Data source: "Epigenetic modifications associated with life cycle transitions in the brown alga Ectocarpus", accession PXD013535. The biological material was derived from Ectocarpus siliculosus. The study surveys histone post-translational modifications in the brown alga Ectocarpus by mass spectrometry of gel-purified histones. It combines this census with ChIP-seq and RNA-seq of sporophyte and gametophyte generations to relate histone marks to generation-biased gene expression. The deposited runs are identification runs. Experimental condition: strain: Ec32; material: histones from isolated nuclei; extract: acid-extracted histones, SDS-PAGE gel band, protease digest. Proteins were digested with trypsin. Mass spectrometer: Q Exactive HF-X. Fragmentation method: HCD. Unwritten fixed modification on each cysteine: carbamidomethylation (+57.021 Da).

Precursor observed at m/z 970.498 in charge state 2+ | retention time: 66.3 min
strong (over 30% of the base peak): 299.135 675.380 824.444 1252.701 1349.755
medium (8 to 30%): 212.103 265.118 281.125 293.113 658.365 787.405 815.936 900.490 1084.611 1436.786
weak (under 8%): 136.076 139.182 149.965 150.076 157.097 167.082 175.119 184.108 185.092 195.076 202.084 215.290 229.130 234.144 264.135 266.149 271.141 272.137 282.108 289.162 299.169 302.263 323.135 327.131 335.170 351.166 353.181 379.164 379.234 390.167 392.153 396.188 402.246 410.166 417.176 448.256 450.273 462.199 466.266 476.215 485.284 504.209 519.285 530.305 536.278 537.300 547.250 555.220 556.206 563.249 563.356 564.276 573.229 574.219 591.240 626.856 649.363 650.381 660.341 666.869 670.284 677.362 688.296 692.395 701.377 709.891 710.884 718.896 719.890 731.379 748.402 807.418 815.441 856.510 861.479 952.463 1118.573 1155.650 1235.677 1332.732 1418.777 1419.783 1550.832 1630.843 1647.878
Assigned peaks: y1 +R = 175.12 | y2 +N = 289.16 | y3 +I = 402.25 | y4 +Q = 530.31 | y5 +Q = 658.37 | y6 +E = 787.41 | y7 +L = 900.49 | y9 +LA = 1084.61 | y10 +A = 1155.65 | y11 +P = 1252.70 | y11 2+ = 626.86 | y12 +P = 1349.76 | y12 2+ = 675.38 | y13 +S = 1436.79 | y13 2+ = 718.90 | y14 +N = 1550.83 | y15 +P = 1647.88 | y15 2+ = 824.44 | b2 +YE = 293.11 | b3 +P = 390.17 | b4 +N = 504.21 | b5 +S = 591.24 | b6 +P = 688.30 | y2-NH3 = 272.14 | y11-NH3 = 1235.68 | y12-NH3 = 1332.73 | y12-NH3 2+ = 666.87 | y13-H2O = 1418.78 | y13-H2O 2+ = 709.89 | y15-NH3 = 1630.84 | y15-H2O 2+ = 815.44 | y15-NH3 2+ = 815.94 | b5-H2O = 573.23 | b5-NH3 = 574.22 | b6-H2O = 670.28 | a2 = 265.12 | a4 = 476.22 | a5 = 563.25 | SP-CO internal = 157.10 | SP-H2O internal = 167.08 | PN-CO internal = 184.11 | SP internal = 185.09 | NS internal = 202.08 | PN internal = 212.10 | PPA internal = 266.15 | PNS-H2O internal = 281.13 | PNS internal = 299.14 | SPPA internal = 353.18 | PPAL internal = 379.23 | PNSP internal = 396.19 | PPALA internal = 450.27 | PPALAL internal = 563.36 | PNSPPA internal = 564.28 | imm(Y) = 136.08 | y13-H2O 13C = 1419.78
Call: YEPNSPPALALEQQINR 99%
Modifications: none; Formula: C85H134N24O28; Backbone bonds with an ion: 14 of 16; Source protein: Photosystem I reaction center subunit III (psaF, D1J7A8); Protein positions: 88-104; Protein's organism: Ectocarpus siliculosus; Order not fixed by the main ion series: Y1-E2, L9-A10